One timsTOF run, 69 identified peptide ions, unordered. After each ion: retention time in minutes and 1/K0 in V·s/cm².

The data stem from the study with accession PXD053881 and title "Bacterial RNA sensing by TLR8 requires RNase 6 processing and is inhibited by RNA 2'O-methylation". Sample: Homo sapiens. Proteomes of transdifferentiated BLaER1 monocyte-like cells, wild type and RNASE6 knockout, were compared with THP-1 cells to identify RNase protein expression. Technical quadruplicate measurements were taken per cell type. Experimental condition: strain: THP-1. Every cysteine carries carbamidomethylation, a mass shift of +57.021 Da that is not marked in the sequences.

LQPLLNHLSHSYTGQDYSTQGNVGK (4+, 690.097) RT 48.2 min; 1/K0 = 0.960
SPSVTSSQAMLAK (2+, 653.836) RT 27.1 min; 1/K0 = 0.935
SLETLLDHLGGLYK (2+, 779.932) RT 85.1 min; 1/K0 = 1.067
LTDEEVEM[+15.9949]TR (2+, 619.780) RT 15.1 min; 1/K0 = 0.902
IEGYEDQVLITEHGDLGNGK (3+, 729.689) RT 53.7 min; 1/K0 = 0.971
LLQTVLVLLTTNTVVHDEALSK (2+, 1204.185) RT 89.2 min; 1/K0 = 1.426
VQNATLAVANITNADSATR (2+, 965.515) RT 54.4 min; 1/K0 = 1.144
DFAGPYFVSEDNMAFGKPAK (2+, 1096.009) RT 72.6 min; 1/K0 = 1.265
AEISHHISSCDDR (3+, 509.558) RT 6.9 min; 1/K0 = 0.798
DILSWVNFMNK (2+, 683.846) RT 90.1 min; 1/K0 = 0.963
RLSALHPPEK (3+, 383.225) RT 9.2 min; 1/K0 = 0.706
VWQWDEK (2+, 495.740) RT 39.2 min; 1/K0 = 0.822
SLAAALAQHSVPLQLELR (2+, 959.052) RT 76.4 min; 1/K0 = 1.229
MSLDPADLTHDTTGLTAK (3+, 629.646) RT 66.3 min; 1/K0 = 0.888
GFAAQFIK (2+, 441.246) RT 46.9 min; 1/K0 = 0.781
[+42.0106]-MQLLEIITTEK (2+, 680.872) RT 90.4 min; 1/K0 = 0.954
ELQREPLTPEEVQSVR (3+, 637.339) RT 40.9 min; 1/K0 = 0.856
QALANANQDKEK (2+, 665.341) RT 2.9 min; 1/K0 = 0.965
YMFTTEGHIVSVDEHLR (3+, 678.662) RT 55.6 min; 1/K0 = 0.953
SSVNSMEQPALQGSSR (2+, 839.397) RT 26.7 min; 1/K0 = 1.031
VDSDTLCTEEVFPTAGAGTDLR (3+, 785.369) RT 70.3 min; 1/K0 = 1.020
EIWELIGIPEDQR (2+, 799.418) RT 84.1 min; 1/K0 = 1.046
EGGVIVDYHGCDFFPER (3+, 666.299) RT 66.6 min; 1/K0 = 0.834
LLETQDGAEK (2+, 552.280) RT 10.9 min; 1/K0 = 0.850
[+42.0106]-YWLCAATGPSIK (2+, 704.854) RT 78.8 min; 1/K0 = 0.975
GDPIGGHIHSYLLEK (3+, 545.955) RT 44.0 min; 1/K0 = 0.862
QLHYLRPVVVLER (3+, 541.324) RT 47.2 min; 1/K0 = 0.856
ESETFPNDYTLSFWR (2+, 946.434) RT 83.4 min; 1/K0 = 1.117
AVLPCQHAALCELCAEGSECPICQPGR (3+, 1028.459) RT 63.9 min; 1/K0 = 1.008
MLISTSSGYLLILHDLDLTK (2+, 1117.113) RT 89.9 min; 1/K0 = 1.368
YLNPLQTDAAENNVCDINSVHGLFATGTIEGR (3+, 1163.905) RT 81.7 min; 1/K0 = 1.075
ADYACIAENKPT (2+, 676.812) RT 27.4 min; 1/K0 = 0.948
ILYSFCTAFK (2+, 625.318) RT 67.9 min; 1/K0 = 0.917
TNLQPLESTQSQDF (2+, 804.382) RT 62.2 min; 1/K0 = 1.023
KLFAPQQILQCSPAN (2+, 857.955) RT 66.5 min; 1/K0 = 1.078
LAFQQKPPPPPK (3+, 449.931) RT 23.8 min; 1/K0 = 0.816
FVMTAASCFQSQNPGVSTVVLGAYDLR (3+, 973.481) RT 85.6 min; 1/K0 = 1.226
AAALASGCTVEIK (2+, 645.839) RT 32.7 min; 1/K0 = 0.930
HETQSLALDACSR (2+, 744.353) RT 17.9 min; 1/K0 = 0.997
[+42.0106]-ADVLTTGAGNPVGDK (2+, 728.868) RT 43.1 min; 1/K0 = 0.980
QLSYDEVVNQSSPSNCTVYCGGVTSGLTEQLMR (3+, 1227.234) RT 80.3 min; 1/K0 = 1.056
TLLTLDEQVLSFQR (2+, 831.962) RT 82.6 min; 1/K0 = 1.047
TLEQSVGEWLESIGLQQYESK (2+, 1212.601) RT 93.8 min; 1/K0 = 1.278
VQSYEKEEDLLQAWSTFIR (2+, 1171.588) RT 87.6 min; 1/K0 = 1.297
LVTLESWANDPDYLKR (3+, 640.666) RT 68.6 min; 1/K0 = 0.888
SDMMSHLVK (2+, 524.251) RT 24.9 min; 1/K0 = 0.864
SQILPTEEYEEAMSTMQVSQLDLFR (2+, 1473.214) RT 91.1 min; 1/K0 = 1.423
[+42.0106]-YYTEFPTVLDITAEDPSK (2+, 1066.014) RT 90.2 min; 1/K0 = 1.171
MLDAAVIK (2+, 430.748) RT 35.3 min; 1/K0 = 0.770
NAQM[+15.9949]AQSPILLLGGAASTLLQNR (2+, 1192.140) RT 90.8 min; 1/K0 = 1.275
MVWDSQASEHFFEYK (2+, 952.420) RT 69.0 min; 1/K0 = 1.179
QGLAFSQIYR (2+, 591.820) RT 55.9 min; 1/K0 = 0.911
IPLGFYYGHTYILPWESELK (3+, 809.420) RT 86.6 min; 1/K0 = 0.941
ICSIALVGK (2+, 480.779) RT 38.0 min; 1/K0 = 0.791
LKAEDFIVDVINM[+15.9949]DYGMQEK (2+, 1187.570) RT 86.2 min; 1/K0 = 1.244
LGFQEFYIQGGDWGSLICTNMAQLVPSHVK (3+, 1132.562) RT 91.9 min; 1/K0 = 1.087
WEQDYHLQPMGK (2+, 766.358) RT 39.4 min; 1/K0 = 0.995
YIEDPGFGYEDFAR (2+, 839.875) RT 69.3 min; 1/K0 = 1.050
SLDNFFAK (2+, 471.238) RT 52.7 min; 1/K0 = 0.805
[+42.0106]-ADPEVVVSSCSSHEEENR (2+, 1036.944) RT 39.0 min; 1/K0 = 1.172
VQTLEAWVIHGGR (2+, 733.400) RT 61.1 min; 1/K0 = 1.036
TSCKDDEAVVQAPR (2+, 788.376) RT 12.7 min; 1/K0 = 0.999
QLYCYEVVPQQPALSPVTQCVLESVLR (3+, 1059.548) RT 91.5 min; 1/K0 = 1.057
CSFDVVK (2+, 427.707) RT 24.3 min; 1/K0 = 0.788
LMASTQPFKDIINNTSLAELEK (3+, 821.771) RT 81.9 min; 1/K0 = 0.954
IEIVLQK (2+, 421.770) RT 36.8 min; 1/K0 = 0.767
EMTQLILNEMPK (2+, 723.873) RT 73.2 min; 1/K0 = 0.992
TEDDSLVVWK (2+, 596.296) RT 53.4 min; 1/K0 = 0.893
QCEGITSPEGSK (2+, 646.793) RT 10.7 min; 1/K0 = 0.898